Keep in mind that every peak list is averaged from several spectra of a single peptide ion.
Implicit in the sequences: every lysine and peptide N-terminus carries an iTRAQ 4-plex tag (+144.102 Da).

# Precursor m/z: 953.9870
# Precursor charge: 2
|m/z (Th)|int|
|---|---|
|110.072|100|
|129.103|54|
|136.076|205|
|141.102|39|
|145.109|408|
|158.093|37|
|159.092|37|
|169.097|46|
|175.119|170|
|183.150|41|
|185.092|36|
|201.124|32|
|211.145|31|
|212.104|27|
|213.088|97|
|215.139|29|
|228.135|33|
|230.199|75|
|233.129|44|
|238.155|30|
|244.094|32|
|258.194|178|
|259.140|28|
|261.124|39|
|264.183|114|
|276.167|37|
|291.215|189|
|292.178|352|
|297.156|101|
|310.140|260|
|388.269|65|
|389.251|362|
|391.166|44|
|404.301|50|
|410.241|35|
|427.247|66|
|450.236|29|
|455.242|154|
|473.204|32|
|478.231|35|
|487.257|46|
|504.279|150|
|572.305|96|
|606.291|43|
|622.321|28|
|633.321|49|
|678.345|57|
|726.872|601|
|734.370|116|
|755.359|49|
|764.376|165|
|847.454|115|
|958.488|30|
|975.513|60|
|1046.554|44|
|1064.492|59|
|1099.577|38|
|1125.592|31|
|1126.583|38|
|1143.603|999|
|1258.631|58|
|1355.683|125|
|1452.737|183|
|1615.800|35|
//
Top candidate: FYPPDPAQLTEDITR
Probability: 99%
Modifications: only the fixed ones | Calculated monoisotopic mass: 1905.9594 Da | Share of listed intensity explained: 83% | Backbone bonds with an ion: 14 of 14 | Stretches of unproven order: none
Fragment matches:
ion	m/z
y1	175.12
y2	276.17
y3	389.25
y4	504.28
y5	633.32
y6	734.37
y7	847.45
y8	975.51
y9	1046.55
y10	1143.60
y10²⁺	572.31
y11	1258.63
y12	1355.68
y12²⁺	678.35
y13	1452.74
y13²⁺	726.87
y14	1615.80
b1	292.18
b2	455.24
b5	764.38
y1-NH3	158.09
y2-NH3	259.14
y4-NH3	487.26
y8-NH3	958.49
y10-H2O	1125.59
y10-NH3	1126.58
a1	264.18
a2	427.25
int. PA-CO	141.10
int. PA	169.10
int. PD-CO	185.09
int. PD	213.09
int. LT	215.14
int. YP-CO	233.13
int. YP	261.12
int. PAQ	297.16
int. PPD	310.14
int. PAQL	410.24
int. YPPD	473.20
int. PPDPA	478.23
int. PPDPAQ	606.29
int. PDPAQL	622.32
Imm-Y	136.08
whole tag	145.11

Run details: The sample analysed here came from Plasmodium falciparum. Acquired with HCD fragmentation.